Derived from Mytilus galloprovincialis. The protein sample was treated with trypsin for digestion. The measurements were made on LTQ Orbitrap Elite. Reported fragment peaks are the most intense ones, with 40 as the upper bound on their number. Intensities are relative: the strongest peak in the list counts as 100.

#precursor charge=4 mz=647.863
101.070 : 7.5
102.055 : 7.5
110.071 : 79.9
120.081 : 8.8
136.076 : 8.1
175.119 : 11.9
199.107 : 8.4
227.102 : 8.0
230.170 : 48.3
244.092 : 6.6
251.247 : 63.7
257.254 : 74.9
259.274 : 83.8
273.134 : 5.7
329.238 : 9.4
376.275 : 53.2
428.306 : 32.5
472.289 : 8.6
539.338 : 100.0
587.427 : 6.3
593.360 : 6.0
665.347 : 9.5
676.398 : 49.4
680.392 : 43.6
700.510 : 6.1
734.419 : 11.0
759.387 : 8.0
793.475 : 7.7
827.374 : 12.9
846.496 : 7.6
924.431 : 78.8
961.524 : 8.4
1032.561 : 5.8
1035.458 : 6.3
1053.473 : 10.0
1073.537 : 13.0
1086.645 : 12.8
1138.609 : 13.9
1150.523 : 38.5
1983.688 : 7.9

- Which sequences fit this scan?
  [TMT6plex]-K[TMT6plex]LQEEVQNEADGLHYK[TMT6plex]
Conf.: 99%

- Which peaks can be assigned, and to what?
  101.07 = imm. Q | 102.06 = imm. E | 110.07 = imm. H | 136.08 = imm. Y | 230.17 = cleaved tag | 244.09 = int(ADG) | 376.28 = y1 | 539.34 = y2 | 587.43 = b1 | 593.36 = b6++ | 676.40 = y3 | 700.51 = b2 | 846.50 = y5 | 961.52 = y6 | 1032.56 = y7 | 1086.65 = b5

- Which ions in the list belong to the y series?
  y1, y2, y3, y5, y6 and y7.

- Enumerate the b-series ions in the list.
  b1, b2, b5 and b6.

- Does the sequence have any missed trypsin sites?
  1; cleavage was missed after K1.